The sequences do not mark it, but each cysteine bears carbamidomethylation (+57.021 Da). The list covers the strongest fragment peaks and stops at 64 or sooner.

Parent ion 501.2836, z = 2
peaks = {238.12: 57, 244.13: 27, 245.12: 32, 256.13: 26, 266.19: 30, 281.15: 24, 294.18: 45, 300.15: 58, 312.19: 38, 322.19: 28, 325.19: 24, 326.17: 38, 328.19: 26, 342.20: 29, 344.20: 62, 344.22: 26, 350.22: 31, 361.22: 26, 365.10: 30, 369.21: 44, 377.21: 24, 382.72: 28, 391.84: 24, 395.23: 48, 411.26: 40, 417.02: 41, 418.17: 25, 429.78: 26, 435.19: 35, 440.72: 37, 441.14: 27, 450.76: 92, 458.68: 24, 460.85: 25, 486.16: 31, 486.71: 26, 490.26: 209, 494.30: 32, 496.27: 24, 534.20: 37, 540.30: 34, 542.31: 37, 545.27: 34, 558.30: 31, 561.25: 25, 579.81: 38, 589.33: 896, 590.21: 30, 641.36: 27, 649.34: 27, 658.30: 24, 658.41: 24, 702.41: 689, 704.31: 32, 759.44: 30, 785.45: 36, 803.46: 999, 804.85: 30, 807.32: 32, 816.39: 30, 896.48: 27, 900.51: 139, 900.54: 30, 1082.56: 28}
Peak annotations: 589.33 -> y_5+ | 702.41 -> y_6+ | 803.46 -> y_7+ | 900.51 -> y_8+ | 450.76 -> y_8++ | 300.15 -> b_3+ | 785.45 -> y_7-H2O+ | 395.23 -> b_4-H2O+ | 294.18 -> int(PTL-H2O) | 312.19 -> int(PTL)
What it could be:
1. TPTLEKQGK (prob. 0.95)
Modified residues: none
Calculated mass: 1000.5553 Da
Precursor mass error: -2.7 ppm
Bonds covered: 4 of 8
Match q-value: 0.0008
Protein's organism: Bos taurus
Precursor neutral mass: 1000.553 Da
Order not fixed by the main ion series: E5-K9

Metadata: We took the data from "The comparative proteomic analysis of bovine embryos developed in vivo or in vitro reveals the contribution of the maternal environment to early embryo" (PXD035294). Sample source (organism): Bos taurus. The sample: material: pool of 4 embryos; time: 8-12 cell stage. Protein digestion was performed with trypsin. Acquisition instrument: timsTOF.